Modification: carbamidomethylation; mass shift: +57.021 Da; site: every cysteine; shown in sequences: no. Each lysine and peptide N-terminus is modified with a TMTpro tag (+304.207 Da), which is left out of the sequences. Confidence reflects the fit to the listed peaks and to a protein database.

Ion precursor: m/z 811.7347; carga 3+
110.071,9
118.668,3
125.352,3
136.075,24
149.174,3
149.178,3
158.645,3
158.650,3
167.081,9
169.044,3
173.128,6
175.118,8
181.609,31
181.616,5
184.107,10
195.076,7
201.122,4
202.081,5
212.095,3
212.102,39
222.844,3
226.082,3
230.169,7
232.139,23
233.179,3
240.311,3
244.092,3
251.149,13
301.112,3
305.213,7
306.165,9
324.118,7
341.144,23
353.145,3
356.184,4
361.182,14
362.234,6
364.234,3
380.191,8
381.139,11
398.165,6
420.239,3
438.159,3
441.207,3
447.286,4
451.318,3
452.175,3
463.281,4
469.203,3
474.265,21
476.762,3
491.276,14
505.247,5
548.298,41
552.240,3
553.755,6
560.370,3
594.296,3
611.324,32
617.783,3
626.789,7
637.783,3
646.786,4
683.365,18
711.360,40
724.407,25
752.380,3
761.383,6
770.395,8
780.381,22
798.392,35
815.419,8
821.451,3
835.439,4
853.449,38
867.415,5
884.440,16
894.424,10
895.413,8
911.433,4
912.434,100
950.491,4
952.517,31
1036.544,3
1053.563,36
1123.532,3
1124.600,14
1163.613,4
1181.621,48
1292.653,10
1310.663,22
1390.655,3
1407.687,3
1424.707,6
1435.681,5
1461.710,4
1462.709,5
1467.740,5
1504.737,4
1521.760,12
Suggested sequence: GEGYSNPNEGATVEIHLEGR (99%)
Modifications: only the fixed ones
Theoretical neutral mass: 2432.1893 Da
Precursor error: -2.9 ppm
Backbone bonds with an ion: 19 of 19
Protein's organism: Homo sapiens
Measured neutral mass: 2432.182 Da
Order taken from the database: none
Fragment assignments: 110.071 imm(H); 136.075 imm(Y); 173.128 internal TV-CO; 175.118 y1; 184.107 internal NP-CO; 201.122 internal TV; 202.081 internal SN; 212.102 internal NP; 226.082 internal NE-H2O; 232.139 y2; 244.092 internal NE; 251.149 internal IH; 301.112 internal NEG; 305.213 whole tag; 306.165 y5++; 341.144 internal PNE; 361.182 y3; 362.234 b1; 364.234 internal IHL; 380.191 internal EIH; 398.165 internal PNEG; 463.281 a2; 469.203 internal PNEGA; 474.265 y4; 476.762 y8++; 491.276 b2; 548.298 b3; 594.296 y5-NH3; 611.324 y5; 683.365 a4; 711.360 b4; 724.407 y6; 752.380 y14-H2O++; 761.383 y14++; 770.395 a5; 780.381 b5-H2O; 798.392 b5; 835.439 y7-H2O; 853.449 y7; 884.440 a6; 894.424 b6-H2O; 895.413 b6-NH3; 912.434 b6; 952.517 y8; 1036.544 y9-NH3; 1053.563 y9; 1123.532 b8; 1124.600 y10; 1163.613 y11-H2O; 1181.621 y11; 1292.653 y12-H2O; 1310.663 y12; 1407.687 y13-NH3; 1424.707 y13; 1504.737 y14-NH3; 1521.760 y14

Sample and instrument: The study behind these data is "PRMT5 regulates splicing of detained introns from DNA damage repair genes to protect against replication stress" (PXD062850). Sampled organism(s): Homo sapiens. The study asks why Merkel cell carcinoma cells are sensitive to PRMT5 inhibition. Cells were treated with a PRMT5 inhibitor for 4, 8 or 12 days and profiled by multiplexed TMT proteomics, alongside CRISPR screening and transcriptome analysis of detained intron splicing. The sample: material: Merkel cell carcinoma cells. Peptides were generated by digestion with trypsin. The mass spectrometer used was Orbitrap Eclipse, with HCD as the fragmentation method.